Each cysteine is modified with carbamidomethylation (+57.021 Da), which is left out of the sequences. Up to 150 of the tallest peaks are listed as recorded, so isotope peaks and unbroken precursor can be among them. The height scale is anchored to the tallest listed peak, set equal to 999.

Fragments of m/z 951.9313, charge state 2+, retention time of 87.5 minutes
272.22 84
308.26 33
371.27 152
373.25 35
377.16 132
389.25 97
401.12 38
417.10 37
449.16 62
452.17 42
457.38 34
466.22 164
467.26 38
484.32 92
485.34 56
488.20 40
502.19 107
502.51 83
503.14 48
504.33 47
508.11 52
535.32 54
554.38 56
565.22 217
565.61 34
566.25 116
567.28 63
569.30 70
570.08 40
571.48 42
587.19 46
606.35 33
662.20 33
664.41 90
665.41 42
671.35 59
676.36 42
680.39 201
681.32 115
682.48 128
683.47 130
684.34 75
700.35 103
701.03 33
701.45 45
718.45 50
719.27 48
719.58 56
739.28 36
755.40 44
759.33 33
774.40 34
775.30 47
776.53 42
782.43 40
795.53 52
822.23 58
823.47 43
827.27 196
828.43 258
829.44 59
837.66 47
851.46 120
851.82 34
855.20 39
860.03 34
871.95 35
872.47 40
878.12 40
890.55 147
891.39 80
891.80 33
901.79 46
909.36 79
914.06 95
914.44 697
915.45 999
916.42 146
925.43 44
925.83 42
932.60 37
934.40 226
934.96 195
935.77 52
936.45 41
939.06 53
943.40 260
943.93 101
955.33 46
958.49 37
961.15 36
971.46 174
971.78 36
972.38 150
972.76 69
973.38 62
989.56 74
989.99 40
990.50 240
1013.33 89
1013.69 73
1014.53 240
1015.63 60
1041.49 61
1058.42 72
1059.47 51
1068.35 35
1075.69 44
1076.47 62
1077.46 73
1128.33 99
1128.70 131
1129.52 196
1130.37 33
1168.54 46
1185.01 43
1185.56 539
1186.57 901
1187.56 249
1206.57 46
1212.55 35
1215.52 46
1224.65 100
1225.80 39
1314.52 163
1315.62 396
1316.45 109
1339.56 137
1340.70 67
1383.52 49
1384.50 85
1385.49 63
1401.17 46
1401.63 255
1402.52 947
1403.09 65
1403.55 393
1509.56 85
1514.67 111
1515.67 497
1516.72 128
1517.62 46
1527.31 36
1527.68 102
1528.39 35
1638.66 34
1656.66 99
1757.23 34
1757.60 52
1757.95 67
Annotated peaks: 914.44 y8; 1185.56 y11; 1401.63 y13; 565.22 y5; 680.39 y6; 827.27 y7; 971.46 b10-H2O; 1314.52 y12; 371.27 b4-H2O; 890.55 b9; 377.16 y3; 1128.70 y10; 681.32 y6 M+1; 1514.67 y14; 502.19 b5; 700.35 b7-H2O; 389.25 b4; 484.32 b5-H2O; 1013.33 y9; 1384.50 y13-NH3; 272.22 b3-H2O; 891.39 b9 M+1; 989.56 b10; 1385.49 y13-NH3 M+1; 1076.47 b11; 718.45 b7; 1383.52 y13-H2O; 775.30 b8; 1168.54 y11-NH3; 571.48 b6-H2O; 872.47 b9-H2O
Assignment: TTSVLSEGDVSFDGMETK [99%]
Mods: none
Molecular formula: C79H127N19O33S
Error: -4.4 ppm
Share of listed intensity explained: 27%
Cleavages seen: 11 of 17
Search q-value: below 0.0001
Organism: Prymnesium parvum

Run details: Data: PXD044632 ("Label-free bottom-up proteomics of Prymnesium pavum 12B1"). The sample material stems from Prymnesium parvum. Recorded for this sample: strain: 12B1; material: lyophilized cell pellet; extract: tryptic peptides (urea/SDS lysate). Digestion: trypsin. Acquisition details: instrument Orbitrap Fusion, fragmentation CID. MS2 resolution: low (0.5 m/z tolerance).